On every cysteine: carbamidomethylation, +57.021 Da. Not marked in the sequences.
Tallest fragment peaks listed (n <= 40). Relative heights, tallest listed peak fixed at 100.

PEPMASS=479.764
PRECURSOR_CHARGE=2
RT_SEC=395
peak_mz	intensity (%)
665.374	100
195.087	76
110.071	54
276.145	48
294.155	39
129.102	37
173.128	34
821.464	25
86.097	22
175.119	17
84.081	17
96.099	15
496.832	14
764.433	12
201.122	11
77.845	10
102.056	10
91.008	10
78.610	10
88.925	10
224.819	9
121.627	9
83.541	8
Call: HGVPAPQPR
Reliability: almost certain
Runners-up: none found
Molecular formula: C42H67N15O11; Theoretical neutral mass: 957.5144 Da; Intensity explained: 62%; From protein: Stress response protein ish1 (ASPBRDRAFT_125142, A0A1L9UJN0); Measured neutral mass: 957.513 Da; Order not shown by the fragments: P4-P8
Peak assignments:
mz,ion
175.12,y1+
665.37,y6+
764.43,y7+
821.46,y8+
195.09,b2+
294.16,b3+
276.15,b3-H2O+
110.07,immonium H

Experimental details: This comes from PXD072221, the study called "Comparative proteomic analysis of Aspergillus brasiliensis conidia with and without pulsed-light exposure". The sample material stems from Aspergillus brasiliensis CBS 101740. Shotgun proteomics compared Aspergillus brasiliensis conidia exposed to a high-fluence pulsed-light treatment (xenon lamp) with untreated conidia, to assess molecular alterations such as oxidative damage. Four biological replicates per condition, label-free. Recorded for this sample: strain: CBS 101740; material: conidia; treatment: untreated control; dose: 0 J/cm2. Enzyme used for proteolysis: trypsin. Source instrument: Q Exactive HF.